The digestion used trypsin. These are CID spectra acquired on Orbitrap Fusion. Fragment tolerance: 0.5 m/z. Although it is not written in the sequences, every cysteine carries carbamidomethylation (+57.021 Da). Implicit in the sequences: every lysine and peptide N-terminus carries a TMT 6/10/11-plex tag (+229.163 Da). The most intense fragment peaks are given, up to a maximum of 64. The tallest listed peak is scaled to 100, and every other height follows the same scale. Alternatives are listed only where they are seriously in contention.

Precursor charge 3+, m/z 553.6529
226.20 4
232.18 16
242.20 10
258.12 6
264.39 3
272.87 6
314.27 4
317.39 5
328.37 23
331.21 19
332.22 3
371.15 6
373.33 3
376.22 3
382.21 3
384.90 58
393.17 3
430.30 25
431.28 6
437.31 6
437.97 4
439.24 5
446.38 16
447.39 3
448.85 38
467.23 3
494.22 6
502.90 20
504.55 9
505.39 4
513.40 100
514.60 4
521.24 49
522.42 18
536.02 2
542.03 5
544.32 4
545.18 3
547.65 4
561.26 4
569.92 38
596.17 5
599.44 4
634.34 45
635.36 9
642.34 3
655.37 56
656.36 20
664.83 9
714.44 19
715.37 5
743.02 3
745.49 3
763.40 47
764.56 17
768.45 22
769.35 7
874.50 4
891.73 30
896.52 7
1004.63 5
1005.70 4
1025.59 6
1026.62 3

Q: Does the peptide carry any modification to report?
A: The answer is yes: oxidation to kynurenine on W9.

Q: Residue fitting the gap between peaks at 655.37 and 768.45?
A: The spacing of 113.08 matches leucine or isoleucine (L/I), whose residue mass is 113.08.

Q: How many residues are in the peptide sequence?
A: Peptide length = 12 residues.

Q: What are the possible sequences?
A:
* SLPQLQELW[Trp->Kynurenin]VGR (very likely, 90%)

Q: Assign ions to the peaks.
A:
mz,ion
232.18,y2
328.37,b4++
331.21,y3
382.21,y6++
384.90,b5++
430.30,b2
431.28,b2 iso1
446.38,y7++
448.85,b6++
502.90,y8++
504.55,b7-H2O++
513.40,b7++
521.24,y4
522.42,y4 iso1
569.92,b8++
634.34,y5
635.36,y5 iso1
655.37,b4
656.36,b4 iso1
664.83,b9++
714.44,b10++
743.02,b11++
763.40,y6
764.56,y6 iso1
768.45,b5
769.35,b5 iso1
896.52,b6
1004.63,y8
1005.70,y8 iso1
1025.59,b7
1026.62,b7 iso1

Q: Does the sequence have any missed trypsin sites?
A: No missed sites.